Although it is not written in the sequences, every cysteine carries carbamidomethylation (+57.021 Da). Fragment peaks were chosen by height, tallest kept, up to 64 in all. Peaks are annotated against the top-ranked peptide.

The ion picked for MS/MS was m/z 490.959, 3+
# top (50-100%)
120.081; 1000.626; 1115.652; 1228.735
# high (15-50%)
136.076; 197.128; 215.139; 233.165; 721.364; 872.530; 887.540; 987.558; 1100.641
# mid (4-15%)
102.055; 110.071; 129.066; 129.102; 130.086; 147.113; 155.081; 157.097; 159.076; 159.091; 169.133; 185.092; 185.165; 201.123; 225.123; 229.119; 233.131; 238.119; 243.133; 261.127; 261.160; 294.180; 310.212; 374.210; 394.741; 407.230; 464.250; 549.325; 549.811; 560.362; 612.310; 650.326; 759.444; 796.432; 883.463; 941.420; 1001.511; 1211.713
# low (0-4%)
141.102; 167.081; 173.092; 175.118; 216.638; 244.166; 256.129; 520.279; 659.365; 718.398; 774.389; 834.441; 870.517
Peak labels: 147.11 y1, 560.36 y4, 394.74 y6++, 887.54 y7, 1000.63 y8, 1115.65 y9, 1228.74 y10, 243.13 b2, 129.10 y1-H2O, 130.09 y1-NH3, 870.52 y7-NH3, 549.33 y9-H2O++, 549.81 y9-NH3++, 1211.71 y10-NH3, 225.12 b2-H2O, 102.06 a1, 215.14 a2, 201.12 int. ID-CO, 229.12 int. ID
Best hit: EIIDLVLDRTRK [firm]
Modifications: none; Monoisotopic mass: 1469.8566 Da; Explained intensity: 47%; Precursor neutral mass: 1469.855 Da; Order not fixed by the main ion series: E1-I2, L7-D8, R9-R11

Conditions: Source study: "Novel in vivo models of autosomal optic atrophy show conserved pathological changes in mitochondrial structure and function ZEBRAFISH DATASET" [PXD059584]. Species sampled: Danio rerio. Conditions of this sample: material: larval heads. Digestion enzyme: trypsin. Mass spectrometer used: Q Exactive. Note that fragments of known charge are reported as if singly charged.